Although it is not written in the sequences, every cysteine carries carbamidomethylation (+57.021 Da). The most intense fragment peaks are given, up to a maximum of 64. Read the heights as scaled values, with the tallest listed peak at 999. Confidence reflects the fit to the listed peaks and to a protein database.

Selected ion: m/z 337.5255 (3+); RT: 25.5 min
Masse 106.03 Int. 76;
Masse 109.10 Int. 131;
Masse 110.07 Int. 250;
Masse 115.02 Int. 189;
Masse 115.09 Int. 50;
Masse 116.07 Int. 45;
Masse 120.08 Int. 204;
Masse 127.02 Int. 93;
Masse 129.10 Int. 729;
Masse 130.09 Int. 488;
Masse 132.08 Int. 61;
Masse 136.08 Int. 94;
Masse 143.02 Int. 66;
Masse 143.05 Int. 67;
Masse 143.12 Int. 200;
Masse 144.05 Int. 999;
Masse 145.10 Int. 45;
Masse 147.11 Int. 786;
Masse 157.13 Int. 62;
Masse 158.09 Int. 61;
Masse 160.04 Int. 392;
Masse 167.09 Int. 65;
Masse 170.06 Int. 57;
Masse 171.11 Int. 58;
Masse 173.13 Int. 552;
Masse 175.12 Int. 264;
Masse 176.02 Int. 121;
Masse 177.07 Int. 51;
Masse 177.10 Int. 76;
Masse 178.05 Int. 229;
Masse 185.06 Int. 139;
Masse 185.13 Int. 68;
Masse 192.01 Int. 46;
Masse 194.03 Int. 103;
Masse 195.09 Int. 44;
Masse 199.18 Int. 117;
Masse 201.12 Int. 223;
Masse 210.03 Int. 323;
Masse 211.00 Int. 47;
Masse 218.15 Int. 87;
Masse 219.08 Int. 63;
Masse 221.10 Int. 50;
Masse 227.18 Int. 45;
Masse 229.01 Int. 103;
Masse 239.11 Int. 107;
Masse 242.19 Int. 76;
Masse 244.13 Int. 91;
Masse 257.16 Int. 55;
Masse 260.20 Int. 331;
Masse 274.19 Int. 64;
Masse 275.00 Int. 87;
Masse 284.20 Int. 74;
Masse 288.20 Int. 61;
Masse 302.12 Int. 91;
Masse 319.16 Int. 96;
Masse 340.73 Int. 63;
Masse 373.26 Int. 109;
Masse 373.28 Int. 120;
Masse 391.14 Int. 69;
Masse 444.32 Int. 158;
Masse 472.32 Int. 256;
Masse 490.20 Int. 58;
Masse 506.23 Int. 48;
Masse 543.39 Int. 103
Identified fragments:
H immonium: 110.07
y(1)-H2O: 129.10
y(1)-NH3: 130.09
y(1): 147.11
y(2)-H2O: 242.19
y(2): 260.20
int VAL: 284.20
y(6)^2: 340.73
y(3): 373.28
y(4): 444.32
y(5): 543.39
Sequences that fit: {"DNTHVALLK": "99%"}
Elemental formula: C44H75N13O14
Mass error: -1.0 ppm
Matched intensity: 31%
Cleavages seen: 6 of 8
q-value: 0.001
Observed mass: 1009.555 Da

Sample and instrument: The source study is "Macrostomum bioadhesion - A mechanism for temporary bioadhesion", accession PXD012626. Origin (species): Macrostomum lignano. Sample details: strain: DV1; material: adhesive footprints. The peptides come from proteins digested with trypsin. Spectra were recorded on Q Exactive using HCD fragmentation.